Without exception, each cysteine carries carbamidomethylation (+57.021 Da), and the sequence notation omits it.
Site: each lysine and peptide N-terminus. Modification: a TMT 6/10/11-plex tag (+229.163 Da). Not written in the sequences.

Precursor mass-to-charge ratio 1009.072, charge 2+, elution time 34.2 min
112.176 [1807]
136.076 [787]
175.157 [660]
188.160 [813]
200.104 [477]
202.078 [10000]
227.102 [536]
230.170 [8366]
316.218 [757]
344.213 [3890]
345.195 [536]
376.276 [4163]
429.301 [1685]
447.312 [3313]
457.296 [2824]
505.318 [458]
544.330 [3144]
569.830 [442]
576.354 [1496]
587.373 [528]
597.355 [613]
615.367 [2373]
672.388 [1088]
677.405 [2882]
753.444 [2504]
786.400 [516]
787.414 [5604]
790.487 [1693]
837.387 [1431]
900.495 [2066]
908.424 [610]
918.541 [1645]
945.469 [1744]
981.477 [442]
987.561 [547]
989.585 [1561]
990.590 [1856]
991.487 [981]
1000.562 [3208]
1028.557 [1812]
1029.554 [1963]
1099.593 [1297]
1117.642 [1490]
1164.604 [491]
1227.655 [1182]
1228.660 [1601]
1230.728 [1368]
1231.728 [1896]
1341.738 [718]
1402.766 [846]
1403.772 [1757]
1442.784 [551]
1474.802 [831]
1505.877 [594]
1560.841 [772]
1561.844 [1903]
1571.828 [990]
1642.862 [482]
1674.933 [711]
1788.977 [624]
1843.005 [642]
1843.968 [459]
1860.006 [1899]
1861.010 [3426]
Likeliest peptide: NLSAGDIQAQLTEAK, almost certain, 99%
Molecular formula: C81[13C]8H151N21[15N]2O29
Theoretical neutral mass: 2016.1257 Da
Cleavages seen: 14 of 14
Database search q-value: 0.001
Residues whose order the peaks leave open: none
Explained peaks:
| m/z | ion |
|---|---|
| 200.104 | internal QA |
| 230.170 | whole tag |
| 316.218 | a(1) |
| 344.213 | b(1) |
| 376.276 | y(1) |
| 429.301 | a(2) |
| 447.312 | y(2) |
| 457.296 | b(2) |
| 544.330 | b(3) |
| 576.354 | y(3) |
| 587.373 | a(4) |
| 597.355 | b(4)-H2O |
| 615.367 | b(4) |
| 672.388 | b(5) |
| 677.405 | y(4) |
| 787.414 | b(6) |
| 790.487 | y(5) |
| 900.495 | b(7) |
| 918.541 | y(6) |
| 989.585 | y(7) |
| 990.590 | y(7) 13C |
| 1000.562 | prec-NH3²⁺ |
| 1028.557 | b(8) |
| 1029.554 | b(8) 13C |
| 1099.593 | b(9) |
| 1117.642 | y(8) |
| 1227.655 | b(10) |
| 1228.660 | b(10) 13C |
| 1230.728 | y(9) |
| 1231.728 | y(9) 13C |
| 1402.766 | y(11) |
| 1560.841 | y(13) |

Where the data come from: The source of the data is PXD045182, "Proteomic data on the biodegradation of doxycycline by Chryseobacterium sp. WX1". organism=Chryseobacterium sp. P567. Recorded for this sample: strain: WX1; material: cells; time: 24 h; medium: doxycycline degradation medium. Protease: trypsin. Acquired on Orbitrap Exploris 480 with HCD.